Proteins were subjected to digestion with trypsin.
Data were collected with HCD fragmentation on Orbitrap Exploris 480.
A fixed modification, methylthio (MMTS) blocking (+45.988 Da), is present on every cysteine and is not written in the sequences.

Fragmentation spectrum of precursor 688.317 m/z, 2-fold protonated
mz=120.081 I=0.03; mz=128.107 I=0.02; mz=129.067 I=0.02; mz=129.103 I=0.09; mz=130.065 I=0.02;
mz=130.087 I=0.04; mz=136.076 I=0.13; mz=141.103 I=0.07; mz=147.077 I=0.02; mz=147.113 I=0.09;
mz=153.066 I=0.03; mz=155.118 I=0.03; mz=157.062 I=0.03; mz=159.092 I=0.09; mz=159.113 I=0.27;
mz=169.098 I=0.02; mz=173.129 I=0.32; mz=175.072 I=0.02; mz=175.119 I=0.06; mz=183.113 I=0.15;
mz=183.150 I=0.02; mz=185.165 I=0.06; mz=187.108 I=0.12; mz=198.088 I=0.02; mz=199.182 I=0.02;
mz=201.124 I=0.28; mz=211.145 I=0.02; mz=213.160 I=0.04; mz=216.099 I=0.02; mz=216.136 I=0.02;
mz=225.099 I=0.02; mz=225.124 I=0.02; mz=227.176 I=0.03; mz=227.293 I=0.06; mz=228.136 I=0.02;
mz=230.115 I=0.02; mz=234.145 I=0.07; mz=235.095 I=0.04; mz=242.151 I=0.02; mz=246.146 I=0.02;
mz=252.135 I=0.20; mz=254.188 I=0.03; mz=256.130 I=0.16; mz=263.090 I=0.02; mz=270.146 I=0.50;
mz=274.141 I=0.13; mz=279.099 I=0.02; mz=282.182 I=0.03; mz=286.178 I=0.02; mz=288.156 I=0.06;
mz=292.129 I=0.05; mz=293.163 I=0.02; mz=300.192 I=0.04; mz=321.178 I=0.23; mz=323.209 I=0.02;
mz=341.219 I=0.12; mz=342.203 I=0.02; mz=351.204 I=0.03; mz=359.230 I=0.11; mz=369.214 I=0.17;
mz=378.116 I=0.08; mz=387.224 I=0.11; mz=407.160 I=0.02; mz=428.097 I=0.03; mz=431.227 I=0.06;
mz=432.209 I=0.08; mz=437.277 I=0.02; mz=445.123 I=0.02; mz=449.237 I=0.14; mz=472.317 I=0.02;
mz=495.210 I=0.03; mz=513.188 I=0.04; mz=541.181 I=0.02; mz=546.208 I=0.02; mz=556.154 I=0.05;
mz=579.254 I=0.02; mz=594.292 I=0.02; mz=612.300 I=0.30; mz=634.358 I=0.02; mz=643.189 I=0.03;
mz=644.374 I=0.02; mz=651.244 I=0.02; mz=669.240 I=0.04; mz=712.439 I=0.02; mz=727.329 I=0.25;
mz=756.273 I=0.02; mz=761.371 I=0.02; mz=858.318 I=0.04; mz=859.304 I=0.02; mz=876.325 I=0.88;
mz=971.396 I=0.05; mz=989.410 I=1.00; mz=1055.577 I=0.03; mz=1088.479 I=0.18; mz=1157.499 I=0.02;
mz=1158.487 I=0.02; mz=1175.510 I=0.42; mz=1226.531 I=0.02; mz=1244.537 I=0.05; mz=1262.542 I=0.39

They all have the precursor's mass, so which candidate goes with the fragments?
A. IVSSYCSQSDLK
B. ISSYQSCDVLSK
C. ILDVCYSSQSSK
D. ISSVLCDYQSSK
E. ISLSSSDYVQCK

ISSVLCDYQSSK, option D. Totals of matched b and y ions: 7 for A, 7 for B, 7 for C, 15 for D and 4 for E.

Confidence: 99%
Peak assignments: 147.11 (y1); 234.15 (y2); 321.18 (y3); 449.24 (y4); 612.30 (y5); 727.33 (y6); 876.33 (y7); 989.41 (y8); 495.21 (y8^2); 1088.48 (y9); 1175.51 (y10); 1262.54 (y11); 201.12 (b2); 288.16 (b3); 387.22 (b4); 129.10 (y1-18); 130.09 (y1-17); 216.14 (y2-18); 431.23 (y4-18); 432.21 (y4-17); 594.29 (y5-18); 858.32 (y7-18); 859.30 (y7-17); 971.40 (y8-18); 1157.50 (y10-18); 1158.49 (y10-17); 579.25 (y10-18^2); 1244.54 (y11-18); 183.11 (b2-18); 270.15 (b3-18); 369.21 (b4-18); 173.13 (a2); 359.23 (a4); 147.08 (int SS-28); 157.06 (int SS-18); 159.11 (int SV-28); 169.10 (int SV-18); 175.07 (int SS); 185.17 (int VL-28); 187.11 (int SV); 198.09 (int QS-18); 213.16 (int VL); 216.10 (int QS); 235.10 (int LC-28); 256.13 (int SSV-18); 263.09 (int LC); 274.14 (int SSV); 279.10 (int DY); 282.18 (int SVL-18); 292.13 (int YQ); 300.19 (int SVL); 378.12 (int LCD); 407.16 (int DYQ); 428.10 (int CDY); 541.18 (int LCDY); 556.15 (int CDYQ); 136.08 (Y immonium)